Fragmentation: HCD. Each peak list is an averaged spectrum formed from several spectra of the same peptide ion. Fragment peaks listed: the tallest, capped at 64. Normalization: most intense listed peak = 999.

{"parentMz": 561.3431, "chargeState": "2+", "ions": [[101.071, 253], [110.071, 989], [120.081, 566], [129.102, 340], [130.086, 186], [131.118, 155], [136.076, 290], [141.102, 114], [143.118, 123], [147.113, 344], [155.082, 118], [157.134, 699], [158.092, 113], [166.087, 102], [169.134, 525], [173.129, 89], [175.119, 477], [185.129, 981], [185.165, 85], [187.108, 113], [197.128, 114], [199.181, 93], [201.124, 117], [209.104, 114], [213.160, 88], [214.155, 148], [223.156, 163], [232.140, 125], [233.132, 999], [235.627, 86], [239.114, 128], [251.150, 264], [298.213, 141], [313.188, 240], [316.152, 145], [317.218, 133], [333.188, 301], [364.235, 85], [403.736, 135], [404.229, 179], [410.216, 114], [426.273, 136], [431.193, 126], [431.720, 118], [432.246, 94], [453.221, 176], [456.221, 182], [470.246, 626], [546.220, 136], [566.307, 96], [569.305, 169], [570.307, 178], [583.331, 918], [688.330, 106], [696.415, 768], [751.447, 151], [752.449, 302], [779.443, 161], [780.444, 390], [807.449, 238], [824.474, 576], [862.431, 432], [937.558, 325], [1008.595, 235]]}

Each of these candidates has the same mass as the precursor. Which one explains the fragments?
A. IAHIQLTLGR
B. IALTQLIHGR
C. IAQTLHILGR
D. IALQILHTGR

The answer is D. Per candidate, the matched b and y ions number 5 for A, 7 for B, 6 for C and 12 for D.

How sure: very high, 99%
Fragment assignments:
mz,ion
110.071,H immonium
185.129,b2
583.331,y5
696.415,y6
157.134,a2
470.246,y4
824.474,y7
175.119,y1
937.558,y8
333.188,y3
251.150,int LH
101.071,Q immonium
313.188,int ALQ
807.449,y7-NH3
1008.595,y9
404.229,y7-NH3++
453.221,y4-NH3
223.156,int LH-CO
298.213,b3
426.273,b4
403.736,y7-H2O++
239.114,int HT
232.140,y2
158.092,y1-NH3
566.307,y5-NH3
364.235,int ILH